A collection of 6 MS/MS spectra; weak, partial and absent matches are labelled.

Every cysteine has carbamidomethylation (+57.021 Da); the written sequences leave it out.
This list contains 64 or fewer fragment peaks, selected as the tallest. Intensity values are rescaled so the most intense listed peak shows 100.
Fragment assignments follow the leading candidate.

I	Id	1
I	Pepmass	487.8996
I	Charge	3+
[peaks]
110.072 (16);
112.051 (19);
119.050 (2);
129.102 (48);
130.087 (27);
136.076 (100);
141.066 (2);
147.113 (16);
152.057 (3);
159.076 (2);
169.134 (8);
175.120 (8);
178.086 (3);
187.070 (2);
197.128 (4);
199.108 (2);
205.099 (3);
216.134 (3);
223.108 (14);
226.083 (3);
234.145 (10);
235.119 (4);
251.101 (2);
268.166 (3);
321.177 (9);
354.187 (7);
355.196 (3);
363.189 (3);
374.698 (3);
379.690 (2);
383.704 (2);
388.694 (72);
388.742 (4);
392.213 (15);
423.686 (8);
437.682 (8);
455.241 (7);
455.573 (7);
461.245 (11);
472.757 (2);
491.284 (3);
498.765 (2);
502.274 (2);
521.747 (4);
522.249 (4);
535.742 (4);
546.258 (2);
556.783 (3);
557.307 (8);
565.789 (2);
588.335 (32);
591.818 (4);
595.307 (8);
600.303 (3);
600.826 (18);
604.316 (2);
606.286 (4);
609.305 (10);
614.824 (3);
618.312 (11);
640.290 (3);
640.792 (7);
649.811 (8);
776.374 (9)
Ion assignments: [(136.076, "imm. Y"), (388.694, "b7-H3PO4++"), (129.102, "y1-H2O"), (588.335, "y6"), (130.087, "y1-NH3"), (600.826, "y12-H3PO4++"), (147.113, "y1"), (392.213, "y4"), (223.108, "a2"), (234.145, "y2"), (609.305, "b12-H3PO4++"), (321.177, "y3"), (776.374, "b7-H3PO4"), (649.811, "y12++"), (437.682, "b7++"), (557.307, "y11-H3PO4++"), (169.134, "int(PV-CO)"), (455.573, "p-H3PO4+++ isotope"), (455.241, "p-H3PO4+++"), (354.187, "b6++"), (535.742, "b9++"), (197.128, "int(PV)"), (268.166, "int(PVA)"), (216.134, "y2-H2O"), (491.284, "y5"), (355.196, "int(PVAS)"), (565.789, "b11-H3PO4++"), (159.076, "int(AS)"), (141.066, "int(AS-H2O)"), (251.101, "b2")]
Proposed sequence: YSGSRRS(+79.97)PVASSK
Conf.: probable
Other contenders: YSGS(+79.97)RRSPVASSK, unlikely
Too few site-determining ions to place the modification firmly.

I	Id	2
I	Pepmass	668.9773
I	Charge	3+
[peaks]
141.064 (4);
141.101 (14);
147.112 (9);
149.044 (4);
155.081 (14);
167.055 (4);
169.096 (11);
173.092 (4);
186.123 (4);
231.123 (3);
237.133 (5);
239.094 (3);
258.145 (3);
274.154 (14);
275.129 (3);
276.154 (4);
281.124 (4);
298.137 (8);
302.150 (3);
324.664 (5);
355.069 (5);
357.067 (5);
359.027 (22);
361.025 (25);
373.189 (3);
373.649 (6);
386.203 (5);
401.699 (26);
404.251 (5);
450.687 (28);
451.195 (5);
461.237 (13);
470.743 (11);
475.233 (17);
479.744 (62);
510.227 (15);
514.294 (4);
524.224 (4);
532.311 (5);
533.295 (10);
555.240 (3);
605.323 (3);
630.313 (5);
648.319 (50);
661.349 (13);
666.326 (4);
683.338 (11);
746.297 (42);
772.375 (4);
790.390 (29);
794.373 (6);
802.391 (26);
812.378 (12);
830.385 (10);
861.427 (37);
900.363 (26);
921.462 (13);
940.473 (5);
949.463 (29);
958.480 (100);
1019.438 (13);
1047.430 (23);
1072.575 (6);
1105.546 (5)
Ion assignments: [(958.480, "y8"), (479.744, "y8++"), (648.319, "b6-H3PO4"), (746.297, "b6"), (861.427, "y7"), (790.390, "y6"), (949.463, "b9-H3PO4"), (450.687, "b8++"), (802.391, "b8-H3PO4"), (900.363, "b8"), (401.699, "b8-H3PO4++"), (1047.430, "b9"), (475.233, "b9-H3PO4++"), (141.101, "int(PA-CO)"), (155.081, "int(PG)"), (661.349, "y5"), (1019.438, "a9"), (169.096, "int(PA)"), (683.338, "int(PAEEQK)"), (470.743, "y8-H2O++"), (533.295, "b5-H3PO4"), (147.112, "y1"), (298.137, "int(PAE)"), (373.649, "b6++"), (386.203, "int(EQK)"), (404.251, "y3"), (940.473, "y8-H2O"), (237.133, "b2"), (1105.546, "y9"), (324.664, "b6-H3PO4++"), (451.195, "b8++ isotope"), (630.313, "y11++"), (532.311, "y4"), (276.154, "y2"), (524.224, "b9++"), (772.375, "y6-H2O"), (514.294, "y4-H2O"), (373.189, "b7-H3PO4++"), (555.240, "int(PAEEQ)"), (258.145, "y2-H2O"), (302.150, "int(PGF)")]
Proposed sequence: VHRAS(+79.97)DPGFPAEEQKEK
Conf.: confident

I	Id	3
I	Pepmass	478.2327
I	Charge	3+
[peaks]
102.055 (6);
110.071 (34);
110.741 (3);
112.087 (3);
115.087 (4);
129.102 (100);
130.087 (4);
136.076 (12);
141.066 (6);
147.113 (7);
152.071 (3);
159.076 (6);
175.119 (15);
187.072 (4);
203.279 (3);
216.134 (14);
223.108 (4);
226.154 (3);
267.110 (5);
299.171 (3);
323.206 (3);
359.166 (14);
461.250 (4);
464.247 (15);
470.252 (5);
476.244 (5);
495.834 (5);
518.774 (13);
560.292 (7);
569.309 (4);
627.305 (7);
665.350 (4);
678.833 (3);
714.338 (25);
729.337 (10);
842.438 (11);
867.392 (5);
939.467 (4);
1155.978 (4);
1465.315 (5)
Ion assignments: [(714.338, "y6"), (175.119, "y1"), (464.247, "y4"), (216.134, "b2"), (518.774, "y9++"), (136.076, "imm. Y"), (842.438, "y7"), (560.292, "y10-H3PO4++"), (627.305, "y5"), (470.252, "y8++"), (476.244, "int(PKSY)"), (461.250, "y8-H2O++"), (323.206, "int(PPK)"), (299.171, "b3-H3PO4"), (112.087, "imm. R-NH3")]
Proposed sequence: SKT(+79.97)PPKSYSTTR
Conf.: confident

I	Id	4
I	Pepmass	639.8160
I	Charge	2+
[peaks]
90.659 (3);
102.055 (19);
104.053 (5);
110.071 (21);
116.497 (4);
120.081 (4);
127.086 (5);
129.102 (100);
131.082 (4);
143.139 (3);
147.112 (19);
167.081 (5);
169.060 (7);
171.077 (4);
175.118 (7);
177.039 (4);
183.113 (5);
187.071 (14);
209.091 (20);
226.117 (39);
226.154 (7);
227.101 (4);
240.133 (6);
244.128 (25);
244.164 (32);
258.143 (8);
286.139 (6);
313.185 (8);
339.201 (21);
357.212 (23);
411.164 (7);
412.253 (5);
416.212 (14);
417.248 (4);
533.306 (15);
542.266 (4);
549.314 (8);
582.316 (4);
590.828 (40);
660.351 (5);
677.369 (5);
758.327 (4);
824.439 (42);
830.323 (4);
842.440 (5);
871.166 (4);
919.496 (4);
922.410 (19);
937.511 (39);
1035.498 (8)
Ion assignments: [(129.102, "y1-H2O"), (824.439, "y7-H3PO4"), (590.828, "p-H3PO4++"), (226.117, "b2-H2O"), (244.164, "y2"), (244.128, "b2"), (357.212, "b3"), (110.071, "imm. H"), (339.201, "b3-H2O"), (922.410, "y7"), (147.112, "y1"), (533.306, "y9-H3PO4++"), (313.185, "y3-H3PO4"), (549.314, "y5-H3PO4"), (411.164, "y3"), (226.154, "y2-H2O"), (412.253, "y4-H3PO4"), (677.369, "y6-H3PO4"), (758.327, "y6-NH3"), (120.081, "imm. F"), (227.101, "b2-NH3")]
Proposed sequence: DKLFQHVS(+79.97)PK
Conf.: confident

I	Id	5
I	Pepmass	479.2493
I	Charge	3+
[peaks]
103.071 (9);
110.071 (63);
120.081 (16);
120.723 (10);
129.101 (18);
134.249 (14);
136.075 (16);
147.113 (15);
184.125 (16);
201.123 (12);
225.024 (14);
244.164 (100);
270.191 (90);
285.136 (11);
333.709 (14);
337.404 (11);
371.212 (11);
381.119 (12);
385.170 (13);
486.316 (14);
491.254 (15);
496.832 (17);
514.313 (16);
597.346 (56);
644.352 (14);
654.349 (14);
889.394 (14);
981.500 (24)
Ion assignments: [(244.164, "y2"), (270.191, "b2"), (597.346, "b5-H3PO4"), (981.500, "b9-H3PO4"), (129.101, "y1-H2O"), (120.081, "imm. F"), (184.125, "b3++"), (514.313, "b4"), (147.113, "y1"), (491.254, "b9-H3PO4++"), (486.316, "a4"), (644.352, "y6"), (385.170, "int(PTAD)"), (371.212, "y7++")]
Proposed sequence: RIPFT(+79.97)PTADIPK
Conf.: confident

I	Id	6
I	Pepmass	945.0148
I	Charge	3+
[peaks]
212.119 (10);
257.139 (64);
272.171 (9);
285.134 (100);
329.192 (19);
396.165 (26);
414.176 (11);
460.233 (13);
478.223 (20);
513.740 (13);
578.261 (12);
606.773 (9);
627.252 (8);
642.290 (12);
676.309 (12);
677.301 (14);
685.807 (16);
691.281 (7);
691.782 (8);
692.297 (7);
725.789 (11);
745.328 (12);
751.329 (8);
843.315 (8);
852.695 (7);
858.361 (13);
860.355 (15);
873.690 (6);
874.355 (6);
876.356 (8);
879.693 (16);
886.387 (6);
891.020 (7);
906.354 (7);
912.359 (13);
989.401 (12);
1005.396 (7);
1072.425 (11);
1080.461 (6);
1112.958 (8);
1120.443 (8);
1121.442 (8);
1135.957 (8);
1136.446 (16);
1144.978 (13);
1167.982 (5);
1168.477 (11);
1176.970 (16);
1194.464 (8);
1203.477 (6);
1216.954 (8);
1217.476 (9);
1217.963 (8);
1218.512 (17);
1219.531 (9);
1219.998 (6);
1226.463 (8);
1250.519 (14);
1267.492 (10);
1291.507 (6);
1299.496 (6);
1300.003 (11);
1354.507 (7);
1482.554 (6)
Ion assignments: [(285.134, "b2"), (257.139, "a2"), (396.165, "b3-H2O"), (478.223, "b9-H3PO4++"), (329.192, "y3"), (685.807, "b14-H3PO4++"), (1136.446, "y10-H3PO4"), (860.355, "y8-H3PO4"), (912.359, "p-H3PO4+++"), (460.233, "y4"), (513.740, "b10-H3PO4++"), (578.261, "b11-H3PO4++"), (989.401, "y9-H3PO4"), (676.309, "y6"), (745.328, "y7-H3PO4"), (642.290, "b13-H3PO4++"), (414.176, "b3"), (1300.003, "y24-H3PO4++ isotope"), (725.789, "b14-H2O++"), (1267.492, "y11-H3PO4"), (272.171, "y2"), (606.773, "b12-H3PO4++"), (691.782, "b13++ isotope"), (843.315, "y7"), (751.329, "b15-H3PO4++"), (627.252, "b11++"), (691.281, "b13++"), (1354.507, "y12-H3PO4"), (1299.496, "y24-H3PO4++"), (1482.554, "y14-H3PO4")]
Proposed sequence: HFESTGRAS(+79.97)AEGASMM(+15.99)EDS(+79.97)SEMGPR
Conf.: possible
Other contenders: HFES(+79.97)TGRASAEGASMM(+15.99)EDS(+79.97)SEMGPR, unlikely; HFEST(+79.97)GRASAEGASMM(+15.99)EDS(+79.97)SEMGPR, unlikely
Too few site-determining ions to place the modification firmly.

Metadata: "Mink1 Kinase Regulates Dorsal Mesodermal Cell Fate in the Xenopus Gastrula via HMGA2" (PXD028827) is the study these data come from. The biological source of the sample is Xenopus tropicalis. Spectra were acquired on LTQ Orbitrap Elite.